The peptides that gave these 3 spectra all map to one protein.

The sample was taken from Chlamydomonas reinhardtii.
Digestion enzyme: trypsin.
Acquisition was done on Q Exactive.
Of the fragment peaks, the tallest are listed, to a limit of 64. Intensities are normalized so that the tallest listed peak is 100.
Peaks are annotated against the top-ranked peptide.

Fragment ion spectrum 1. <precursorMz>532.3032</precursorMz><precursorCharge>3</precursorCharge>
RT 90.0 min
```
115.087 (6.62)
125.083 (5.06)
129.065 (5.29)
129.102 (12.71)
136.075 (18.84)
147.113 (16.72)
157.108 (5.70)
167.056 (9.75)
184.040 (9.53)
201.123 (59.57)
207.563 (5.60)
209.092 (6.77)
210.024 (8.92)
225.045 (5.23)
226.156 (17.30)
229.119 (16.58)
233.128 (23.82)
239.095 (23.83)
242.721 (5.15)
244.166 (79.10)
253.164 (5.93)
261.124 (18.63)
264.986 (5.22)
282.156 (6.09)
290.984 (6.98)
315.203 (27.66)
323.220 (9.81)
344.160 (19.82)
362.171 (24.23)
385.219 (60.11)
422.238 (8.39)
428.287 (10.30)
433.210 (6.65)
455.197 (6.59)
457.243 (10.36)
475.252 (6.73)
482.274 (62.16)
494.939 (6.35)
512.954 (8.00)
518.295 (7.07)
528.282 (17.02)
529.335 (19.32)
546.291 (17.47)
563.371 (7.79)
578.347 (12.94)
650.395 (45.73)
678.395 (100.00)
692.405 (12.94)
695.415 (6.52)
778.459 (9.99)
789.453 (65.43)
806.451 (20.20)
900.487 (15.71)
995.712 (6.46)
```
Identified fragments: 147.11 -> y1 +K, 244.17 -> y2 +P, 315.20 -> y3 +A, 428.29 -> y4 +L, 529.34 -> y5 +T, 692.41 -> y6 +Y, 789.45 -> y7 +P, 229.12 -> b2 +DL, 385.22 -> b3 +R, 482.27 -> b4 +P, 678.40 -> b6 +PV, 806.45 -> b7 +Q, 129.10 -> y1-H2O, 226.16 -> y2-H2O, 900.49 -> y8-NH3, 233.13 -> b4-NH3++, 201.12 -> a2, 650.40 -> a6, 778.46 -> a7, 261.12 -> PY internal, 344.16 -> PYT-H2O internal, 362.17 -> PYT internal, 422.24 -> PPVQ internal, 546.29 -> PYTLA internal, 136.08 -> Y immonium
Likeliest peptide: DLRPPVQPYTLAPK (confident)

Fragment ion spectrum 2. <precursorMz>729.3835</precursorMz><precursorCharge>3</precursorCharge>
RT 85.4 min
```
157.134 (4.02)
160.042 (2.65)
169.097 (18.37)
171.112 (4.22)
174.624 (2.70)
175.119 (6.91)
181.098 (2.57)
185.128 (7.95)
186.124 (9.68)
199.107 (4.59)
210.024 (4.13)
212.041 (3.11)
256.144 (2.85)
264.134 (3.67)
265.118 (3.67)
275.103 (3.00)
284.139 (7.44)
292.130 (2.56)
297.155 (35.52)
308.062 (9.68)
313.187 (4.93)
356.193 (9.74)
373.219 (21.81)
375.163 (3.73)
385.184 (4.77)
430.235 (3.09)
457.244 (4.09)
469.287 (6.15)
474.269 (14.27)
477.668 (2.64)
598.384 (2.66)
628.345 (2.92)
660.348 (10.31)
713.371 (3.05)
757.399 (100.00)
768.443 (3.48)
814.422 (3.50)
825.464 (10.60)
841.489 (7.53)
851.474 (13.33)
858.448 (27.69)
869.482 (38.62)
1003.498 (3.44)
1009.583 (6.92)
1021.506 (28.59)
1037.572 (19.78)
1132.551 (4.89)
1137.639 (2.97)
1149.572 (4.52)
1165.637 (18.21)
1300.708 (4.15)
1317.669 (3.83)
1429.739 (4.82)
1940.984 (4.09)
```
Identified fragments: 175.12 -> y1 +R, 373.22 -> y3 +PT, 474.27 -> y4 +T, 660.35 -> y5 +W, 757.40 -> y6 +P, 858.45 -> y7 +T, 1021.51 -> y8 +Y, 1149.57 -> y9 +Q, 1317.67 -> y11 +PA, 185.13 -> b2 +LA, 313.19 -> b3 +Q, 469.29 -> b4 +R, 768.44 -> b7 +PTT, 869.48 -> b8 +T, 1037.57 -> b10 +PA, 1165.64 -> b11 +Q, 1429.74 -> b13 +YT, 356.19 -> y3-NH3, 457.24 -> y4-NH3, 1003.50 -> y8-H2O, 1132.55 -> y9-NH3, 851.47 -> b8-H2O, 157.13 -> a2, 841.49 -> a8, 1009.58 -> a10, 1137.64 -> a11, 169.10 -> PA internal, 171.11 -> PT-CO internal, 181.10 -> PT-H2O internal, 199.11 -> PT internal, 256.14 -> PW-CO internal, 264.13 -> QY-CO internal, 265.12 -> YT internal, 284.14 -> PW internal, 292.13 -> QY internal, 297.16 -> PAQ internal, 385.18 -> TPW internal
Likeliest peptide: LAQRPTTTPAQYTPWTPTR (confident)

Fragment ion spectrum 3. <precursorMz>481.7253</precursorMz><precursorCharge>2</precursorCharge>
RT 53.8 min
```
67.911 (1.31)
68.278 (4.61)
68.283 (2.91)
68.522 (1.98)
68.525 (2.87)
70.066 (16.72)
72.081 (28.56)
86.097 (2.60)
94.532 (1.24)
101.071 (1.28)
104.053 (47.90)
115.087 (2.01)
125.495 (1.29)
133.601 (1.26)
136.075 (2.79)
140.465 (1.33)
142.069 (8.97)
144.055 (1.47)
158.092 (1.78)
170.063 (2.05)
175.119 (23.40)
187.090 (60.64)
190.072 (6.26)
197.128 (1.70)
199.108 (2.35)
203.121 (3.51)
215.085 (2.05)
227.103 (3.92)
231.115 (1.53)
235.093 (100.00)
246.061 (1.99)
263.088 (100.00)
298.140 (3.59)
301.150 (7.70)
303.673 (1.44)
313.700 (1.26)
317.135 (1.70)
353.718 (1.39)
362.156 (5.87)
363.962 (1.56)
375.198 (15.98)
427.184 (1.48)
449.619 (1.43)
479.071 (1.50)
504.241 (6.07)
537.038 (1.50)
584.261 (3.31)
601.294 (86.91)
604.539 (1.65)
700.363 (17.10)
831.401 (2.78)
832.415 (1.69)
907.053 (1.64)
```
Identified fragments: 175.12 -> y1 +R, 375.20 -> y3 +AE, 504.24 -> y4 +E, 601.29 -> y5 +P, 301.15 -> y5++, 700.36 -> y6 +V, 831.40 -> y7 +M, 263.09 -> b2 +MM, 362.16 -> b3 +V, 158.09 -> y1-NH3, 235.09 -> a2, 197.13 -> VP internal, 199.11 -> PE-CO internal, 203.12 -> MV-CO internal, 227.10 -> PE internal, 231.12 -> MV internal, 298.14 -> PEA internal, 427.18 -> PEAE internal, 70.07 -> P immonium, 72.08 -> V immonium, 104.05 -> M immonium
Likeliest peptide: MMVPEAER (confident)

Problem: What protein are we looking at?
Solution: Uncharacterized protein (CHLRE_07g322500v5, A8I7A8).

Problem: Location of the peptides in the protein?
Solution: DLRPPVQPYTLAPK (144-157), LAQRPTTTPAQYTPWTPTR (158-176), MMVPEAER (222-229).

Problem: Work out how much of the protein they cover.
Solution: Of 312 residues, they cover 41 (13%).